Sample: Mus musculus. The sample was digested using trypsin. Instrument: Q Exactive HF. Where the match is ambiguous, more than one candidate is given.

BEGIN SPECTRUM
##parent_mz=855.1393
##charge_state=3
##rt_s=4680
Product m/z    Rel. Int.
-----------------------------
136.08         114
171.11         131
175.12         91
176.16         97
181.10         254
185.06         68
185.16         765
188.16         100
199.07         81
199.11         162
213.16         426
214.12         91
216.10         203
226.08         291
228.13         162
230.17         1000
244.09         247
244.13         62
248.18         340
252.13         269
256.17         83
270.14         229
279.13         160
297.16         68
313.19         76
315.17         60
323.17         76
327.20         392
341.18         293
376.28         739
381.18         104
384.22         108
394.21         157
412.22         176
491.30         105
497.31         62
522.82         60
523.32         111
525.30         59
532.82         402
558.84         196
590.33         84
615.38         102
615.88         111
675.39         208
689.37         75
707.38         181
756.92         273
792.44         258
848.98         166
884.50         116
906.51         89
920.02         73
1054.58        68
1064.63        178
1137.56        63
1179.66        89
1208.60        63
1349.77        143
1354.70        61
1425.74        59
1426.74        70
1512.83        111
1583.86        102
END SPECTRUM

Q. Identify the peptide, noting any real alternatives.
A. VINEPTAAALAYGLDK(tmt)SEDK(tmt) [0.99]

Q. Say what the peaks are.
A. 230.17 [tag ion]; 185.16 [a2]; 376.28 [y1]; 213.16 [b2]; 532.82 [y5++]; 327.20 [b3]; 341.18 [internal-PTAA]; 226.08 [internal-NE-H2O]; 756.92 [y9++]; 252.13 [internal-PTA-H2O]; 792.44 [y10++]; 181.10 [internal-PT-H2O]; 244.09 [internal-NE]; 270.14 [internal-PTA]; 675.39 [y8++]; 216.10 [internal-NE-CO]; 707.38 [y4]; 1064.63 [y5]; 412.22 [internal-PTAAA]; 848.98 [y11++]; 199.11 [internal-PT]; 228.13 [internal-IN]; 1349.77 [y8]; 171.11 [internal-GL]; 884.50 [y12++]; 136.08 [imm Y]; 1512.83 [y9]; 491.30 [y2]; 1583.86 [y10]; 214.12 [internal-AAA]; 1179.66 [y6]; 590.33 [y6++]; 256.17 [internal-AAL]; 689.37 [y4-H2O]; 920.02 [y13++]; 1054.58 [y16++]; 244.13 [internal-TAA]; 315.17 [internal-TAAA]; 525.30 [internal-PTAAAL]

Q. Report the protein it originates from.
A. Stress-70 protein, mitochondrial (Hspa9, P38647), residues 219 to 238.

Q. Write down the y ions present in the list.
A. y1, y2, y4, y5, y6, y8, y9, y10, y11, y12, y13 and y16.

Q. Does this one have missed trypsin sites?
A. 1 missed: after K16.